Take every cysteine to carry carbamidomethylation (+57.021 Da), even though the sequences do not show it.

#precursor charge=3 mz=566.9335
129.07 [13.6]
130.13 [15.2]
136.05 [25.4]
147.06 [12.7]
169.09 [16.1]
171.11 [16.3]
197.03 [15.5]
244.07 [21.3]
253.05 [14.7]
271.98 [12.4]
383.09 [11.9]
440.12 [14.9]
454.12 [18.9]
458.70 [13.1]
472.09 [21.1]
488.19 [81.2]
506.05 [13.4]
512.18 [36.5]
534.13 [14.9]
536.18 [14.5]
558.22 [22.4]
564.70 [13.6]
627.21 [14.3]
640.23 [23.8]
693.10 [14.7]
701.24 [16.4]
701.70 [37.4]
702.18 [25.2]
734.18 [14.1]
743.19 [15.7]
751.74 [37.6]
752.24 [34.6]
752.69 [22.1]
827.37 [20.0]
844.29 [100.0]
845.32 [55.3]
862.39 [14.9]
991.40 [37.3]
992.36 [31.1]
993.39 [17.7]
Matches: {"VPTSADHFGFQSSYR": "99%"}
Chemical formula: C76H107N21O24 | Calculated monoisotopic mass: 1697.7798 Da | Share of listed intensity explained: 43% | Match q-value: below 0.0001 | Protein: Carbohydrate-selective porin OprB (Tery_4515, Q10W74) | Protein positions: 457-471 | Organism: Trichodesmium erythraeum | Residues whose order the peaks leave open: S4-D6, G9-F10, S12-R15
Identified fragments: 512.18 -> y4 | 640.23 -> y5 | 844.29 -> y7 | 991.40 -> y8 | 564.70 -> y9(2+) | 701.70 -> y12(2+) | 751.74 -> y13(2+) | 534.13 -> y14(3+) | 197.03 -> b2 | 169.09 -> a2 | 136.05 -> immonium Y | 845.32 -> y7 iso1

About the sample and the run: The material is from Trichodesmium erythraeum IMS101. The sample: strain: IMS101. Proteolytic enzyme: trypsin. For these measurements the instrument was Orbitrap Fusion. Fragments were measured at unit resolution, so match them within 0.5 m/z.